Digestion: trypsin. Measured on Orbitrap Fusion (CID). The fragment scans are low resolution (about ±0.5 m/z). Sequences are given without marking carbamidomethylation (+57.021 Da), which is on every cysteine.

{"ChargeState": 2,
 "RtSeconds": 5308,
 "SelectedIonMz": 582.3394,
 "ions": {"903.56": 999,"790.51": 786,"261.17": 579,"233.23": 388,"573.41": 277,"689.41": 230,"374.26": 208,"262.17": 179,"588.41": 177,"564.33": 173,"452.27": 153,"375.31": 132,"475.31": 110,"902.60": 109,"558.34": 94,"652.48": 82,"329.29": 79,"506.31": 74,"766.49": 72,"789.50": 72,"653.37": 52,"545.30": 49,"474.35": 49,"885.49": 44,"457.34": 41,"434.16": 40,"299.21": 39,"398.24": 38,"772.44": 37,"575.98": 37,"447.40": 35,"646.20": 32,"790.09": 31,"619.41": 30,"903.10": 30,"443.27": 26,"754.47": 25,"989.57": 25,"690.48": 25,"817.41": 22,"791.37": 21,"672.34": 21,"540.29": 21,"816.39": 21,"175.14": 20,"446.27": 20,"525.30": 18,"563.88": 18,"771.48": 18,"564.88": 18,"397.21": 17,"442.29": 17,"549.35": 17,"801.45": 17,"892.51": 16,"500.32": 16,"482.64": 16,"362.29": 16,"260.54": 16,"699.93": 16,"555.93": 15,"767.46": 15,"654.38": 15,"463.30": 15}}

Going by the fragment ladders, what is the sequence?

For precursor m/z 582.3394 and charge 2+: neutral mass 1162.664 Da.

The y ladder begins at 19.018 (water plus a proton) and is read from the C-terminus:
y1 175.14: +156.12 = R
y2 262.17: +87.03 = S
y3 375.31: +113.14 = L/I
y4 474.35: +99.04 = V
y5 588.41: +114.06 = N
y6 689.41: +101.00 = T
y7 790.51: +101.10 = T
y8 903.56: +113.05 = L/I
Remaining mass between the last y ion and MH+: 260.11 = maybe E + M, or F + L/I, or L/I + M(+15.99), or P + Y; order not shown

b ladder as read from the N-terminus, with a proton (1.007) as the base:
b2 261.17: +260.16 = maybe E + M, or F + L/I, or L/I + M(+15.99), or P + Y; order not shown
b3 374.26: +113.09 = L/I
b4 475.31: +101.05 = T
b? 789.50: +314.19 = maybe K/Q + W; order not shown
b? 902.60: +113.10 = L/I
b? 989.57: +86.97 = S
Last b ion to MH+ minus water: 156.09 = R

Partial sequence: [gap 260.16]LTTNVLSR. Each L may be isoleucine.

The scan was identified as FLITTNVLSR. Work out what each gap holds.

260.16: FL, 260.152 by calculation
The peptide's calculated mass is 1162.671 Da.

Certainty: confident, 99%
Peak assignments:
903.56,y8
790.51,y7
261.17,b2
233.23,a2
573.41,precursor-H2O(2+)
689.41,y6
374.26,b3
262.17,y2
588.41,y5
452.27,y8(2+)
375.31,y3
475.31,b4
902.60,b8
558.34,b5-H2O
789.50,b7
474.35,y4
447.40,a4
989.57,b9
791.37,y7+i
175.14,y1
771.48,b7-H2O